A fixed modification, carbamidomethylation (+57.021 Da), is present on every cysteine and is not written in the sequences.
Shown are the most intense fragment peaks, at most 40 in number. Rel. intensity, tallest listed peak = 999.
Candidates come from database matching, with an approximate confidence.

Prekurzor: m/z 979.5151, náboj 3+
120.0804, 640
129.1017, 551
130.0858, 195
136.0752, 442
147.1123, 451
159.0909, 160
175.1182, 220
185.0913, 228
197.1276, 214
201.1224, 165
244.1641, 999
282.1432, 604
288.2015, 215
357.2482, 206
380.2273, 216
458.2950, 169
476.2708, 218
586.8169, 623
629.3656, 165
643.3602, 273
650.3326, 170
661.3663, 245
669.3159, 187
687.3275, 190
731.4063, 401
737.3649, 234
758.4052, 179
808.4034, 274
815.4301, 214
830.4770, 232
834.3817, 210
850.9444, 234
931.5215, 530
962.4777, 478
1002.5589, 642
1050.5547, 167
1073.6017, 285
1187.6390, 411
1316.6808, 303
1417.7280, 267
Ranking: {"FSPPSPPGKPVVTDITENAATVSWTLPK": "90%"}
Chemical formula: C135H210N32O41; Mass error: -3.3 ppm; Bond coverage: 12 of 27; Observed mass: 2935.523 Da
Annotation:
- y2, 244.1641
- y9, 1002.5589
- F immonium, 120.0804
- internal SPP, 282.1432
- y1-H2O, 129.1017
- y8, 931.5215
- y1, 147.1123
- y11, 1187.6390
- y6, 731.4063
- y12, 1316.6808
- y10, 1073.6017
- y13, 1417.7280
- y7, 830.4770
- internal SP, 185.0913
- internal PPGK, 380.2273
- internal PV, 197.1276
- y3, 357.2482
- y1-NH3, 130.0858
- y12-NH3++, 650.3326
- y4, 458.2950
- internal VT, 201.1224
- W immonium, 159.0909

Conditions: Species of origin: Mus musculus. Peptides were produced with trypsin as the protease. These are HCD spectra acquired on Q Exactive HF.